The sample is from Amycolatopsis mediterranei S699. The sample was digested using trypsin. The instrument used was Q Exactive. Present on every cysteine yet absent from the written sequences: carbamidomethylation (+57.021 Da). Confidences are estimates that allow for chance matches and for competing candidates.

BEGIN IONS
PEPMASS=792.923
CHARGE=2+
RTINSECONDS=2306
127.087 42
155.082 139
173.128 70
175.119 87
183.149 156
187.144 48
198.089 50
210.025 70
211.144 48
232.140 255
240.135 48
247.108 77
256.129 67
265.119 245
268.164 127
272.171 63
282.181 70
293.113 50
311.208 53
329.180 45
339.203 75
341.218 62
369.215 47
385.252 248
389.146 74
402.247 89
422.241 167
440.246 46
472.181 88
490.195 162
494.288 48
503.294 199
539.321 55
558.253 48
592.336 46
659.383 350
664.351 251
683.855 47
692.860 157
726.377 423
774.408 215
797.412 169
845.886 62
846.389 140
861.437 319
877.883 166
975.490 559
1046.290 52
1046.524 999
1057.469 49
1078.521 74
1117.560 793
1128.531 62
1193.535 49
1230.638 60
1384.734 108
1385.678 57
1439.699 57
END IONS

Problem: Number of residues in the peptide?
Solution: The peptide is 17 residues long.

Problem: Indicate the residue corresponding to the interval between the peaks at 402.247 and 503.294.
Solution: That is a gap of 101.047, so it matches threonine (T) (residue mass 101.048).

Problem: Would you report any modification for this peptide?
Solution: No, none.

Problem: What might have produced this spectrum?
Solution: VTGPLAANSDGVTGIGR (prob. 0.99)

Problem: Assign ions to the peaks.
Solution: 1046.52 is y(11); 1117.56 is y(12); 975.49 is y(10); 659.38 is y(7); 861.44 is y(9); 232.14 is y(2); 664.35 is y(14)^2; 774.41 is y(8); 503.29 is y(5); 692.86 is y(15)^2; 183.15 is int(PL-CO); 155.08 is int(GP); 268.16 is int(GPL); 1384.73 is y(15); 402.25 is y(4); 175.12 is y(1); 339.20 is int(GPLA); 282.18 is int(PLA); 173.13 is a(2); 256.13 is int(TGP); 1230.64 is y(13); 539.32 is b(6); 211.14 is int(PL); 240.14 is b(3)-H2O; 369.22 is int(TGPL); 683.86 is y(15)-H2O^2; 592.34 is b(7)-H2O; 329.18 is int(TGIG); 127.09 is int(GP-CO)

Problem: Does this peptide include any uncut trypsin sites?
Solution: Missed sites: 0.

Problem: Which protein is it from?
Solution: GTP cyclohydrolase 1 type 2 homolog (RAM_05950, A0A9R0NSB6), residues 122 to 138.

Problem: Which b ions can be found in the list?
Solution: b6.

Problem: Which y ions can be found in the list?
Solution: y1, y2, y4, y5, y7, y8, y9, y10, y11, y12, y13, y14 and y15.